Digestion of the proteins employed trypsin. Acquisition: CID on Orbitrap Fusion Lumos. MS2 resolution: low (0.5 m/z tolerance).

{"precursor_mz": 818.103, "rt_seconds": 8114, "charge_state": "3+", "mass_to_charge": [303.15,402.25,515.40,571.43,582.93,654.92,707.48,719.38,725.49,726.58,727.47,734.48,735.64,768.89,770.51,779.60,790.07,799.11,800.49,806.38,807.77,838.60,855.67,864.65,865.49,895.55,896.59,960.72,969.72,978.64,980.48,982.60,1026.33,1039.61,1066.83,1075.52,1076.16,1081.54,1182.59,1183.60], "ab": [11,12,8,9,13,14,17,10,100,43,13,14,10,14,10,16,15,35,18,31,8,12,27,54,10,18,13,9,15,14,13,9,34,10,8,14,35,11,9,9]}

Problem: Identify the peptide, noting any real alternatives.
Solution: (+229.16)-DLIYDMTTSGSGSGLPLLVQR
Match probability: 99%
Could also be: nothing close

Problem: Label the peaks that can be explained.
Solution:
y(2) +QR: 303.15
y(3) +V: 402.25
y(4) +L: 515.40
y(6) +PL: 725.49
y(7) +L: 838.60
y(8) +G: 895.55
y(9) +S: 982.60
y(10) +G: 1039.61
y(12) +GS: 1183.60
b(3) +(+229.16)-DLI: 571.43
b(4) +Y: 734.48
b(6) +DM: 980.48
b(7) +T: 1081.54
b(8) +T: 1182.59
b(13)²⁺: 779.60
b(14)²⁺ +G: 807.77
b(15)²⁺ +L: 864.65
b(17)²⁺ +PL: 969.72
b(18)²⁺ +L: 1026.33
b(19)²⁺ +V: 1075.52
b(10)-H2O²⁺: 654.92
b(13)-H2O²⁺: 770.51
b(14)-H2O²⁺: 799.11
b(15)-H2O²⁺: 855.67
b(17)-H2O²⁺: 960.72
b(11)²⁺ or y(6)-H2O: 707.48
y(6) iso1: 726.58
y(8) iso1: 896.59

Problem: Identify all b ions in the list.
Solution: b3, b4, b6, b7, b8, b13, b14, b15, b17, b18 and b19.

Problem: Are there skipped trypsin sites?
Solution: No missed cleavages.

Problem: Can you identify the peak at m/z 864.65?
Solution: Ion b(15)²⁺ is the peak at m/z 864.65: the first 15 residues (DLIYDMTTSGSGSGL), charge 2+.